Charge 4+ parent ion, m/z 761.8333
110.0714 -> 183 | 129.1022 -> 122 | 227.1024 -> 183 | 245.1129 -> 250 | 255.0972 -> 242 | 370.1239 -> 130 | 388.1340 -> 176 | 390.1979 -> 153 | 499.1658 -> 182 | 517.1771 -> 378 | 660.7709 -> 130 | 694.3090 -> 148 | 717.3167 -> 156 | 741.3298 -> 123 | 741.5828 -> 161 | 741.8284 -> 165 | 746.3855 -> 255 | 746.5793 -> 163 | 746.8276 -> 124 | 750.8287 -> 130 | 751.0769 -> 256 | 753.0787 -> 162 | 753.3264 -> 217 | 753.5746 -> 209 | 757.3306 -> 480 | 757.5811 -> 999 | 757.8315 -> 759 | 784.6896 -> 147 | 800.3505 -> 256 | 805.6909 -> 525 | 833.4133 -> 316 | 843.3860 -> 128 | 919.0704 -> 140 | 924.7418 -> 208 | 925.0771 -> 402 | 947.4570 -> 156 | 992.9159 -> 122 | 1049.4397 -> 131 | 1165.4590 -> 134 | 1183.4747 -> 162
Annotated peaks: imm. H = 110.07, y1-H2O = 129.10, a2 = 245.11, b2-H2O = 255.10, b3-H2O = 370.12, b3 = 388.13, y3 = 390.20, b4-H2O = 499.17, b4 = 517.18, b11 2+ = 660.77, b12 2+ = 717.32, y6 = 746.39, precursor-H2O 4+ = 757.33, precursor-NH3 4+ = 757.58, precursor-NH3 4+ M+1 = 757.83, y21 3+ = 805.69, y7 = 833.41, y22 3+ = 843.39, y24 3+ = 924.74, y24 3+ M+1 = 925.08, y8 = 947.46, b18 2+ = 1049.44, b10-H2O = 1165.46, b10 = 1183.47
Match: [+42.0106]-TEDEIHEDTAHLM[+15.9949]TTSNNNSNNKNEK
ID confidence: 40%
Runners-up: none
Observed mass: 3043.304 Da

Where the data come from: The biological source of the sample is Saccharomyces cerevisiae. Purified proteins crosslinked with BS3 (or EDC/NHS), resolved by SDS-PAGE, bands reduced, alkylated, digested with GluC plus trypsin or trypsin only; EASY-Spray 50 cm C18 nanoLC, Orbitrap Fusion Lumos, high/high MS and MS2 in Orbitrap. Conditions of this sample: material: recombinant Sgo1 (350-590) with Ycg1 (6-932, delta 499-555)-Brn1 (384-529); treatment: BS3 crosslinking; extract: gel band, trypsin digest. Proteolysis was carried out with trypsin. Analysis was carried out on Orbitrap Fusion Lumos.